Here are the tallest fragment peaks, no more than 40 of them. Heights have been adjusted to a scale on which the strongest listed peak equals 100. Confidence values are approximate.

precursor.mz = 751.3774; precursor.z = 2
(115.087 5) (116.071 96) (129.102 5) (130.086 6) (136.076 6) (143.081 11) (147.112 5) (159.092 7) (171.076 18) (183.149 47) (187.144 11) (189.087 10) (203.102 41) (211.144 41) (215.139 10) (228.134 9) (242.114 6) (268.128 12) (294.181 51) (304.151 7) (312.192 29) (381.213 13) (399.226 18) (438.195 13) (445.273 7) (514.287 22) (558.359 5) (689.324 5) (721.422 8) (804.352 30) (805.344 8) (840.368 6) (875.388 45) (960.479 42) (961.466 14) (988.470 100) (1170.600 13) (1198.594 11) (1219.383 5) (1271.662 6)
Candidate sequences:
1) RIC(cam)QMDAIPITSP (confidence 99%)
Molecular formula: C63H108N18O20S2; Theoretical neutral mass: 1500.7429 Da; Precursor mass error: -1.7 ppm; Intensity explained: 80%; Bond coverage: 7 of 12; Measured neutral mass: 1500.740 Da
Annotation: {"y1": 116.071, "internal TS-H2O": 171.076, "internal IP-CO": 183.149, "internal IT-CO": 187.144, "internal TS": 189.087, "y2": 203.102, "internal IP": 211.144, "internal IT": 215.139, "internal PIT-H2O": 294.181, "y3": 304.151, "internal PIT": 312.192, "y4-H2O": 399.226, "b7^2": 438.195, "y5": 514.287, "b5": 689.324, "b6": 804.352, "b7": 875.388, "a8": 960.479, "b8": 988.470, "b10": 1198.594}

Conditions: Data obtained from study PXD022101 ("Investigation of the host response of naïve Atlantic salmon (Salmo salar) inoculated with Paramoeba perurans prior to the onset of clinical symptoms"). Source species: Salmo salar. Experimental condition: material: blood serum. The protease here was trypsin. Note that the data were acquired on Q Exactive with HCD fragmentation.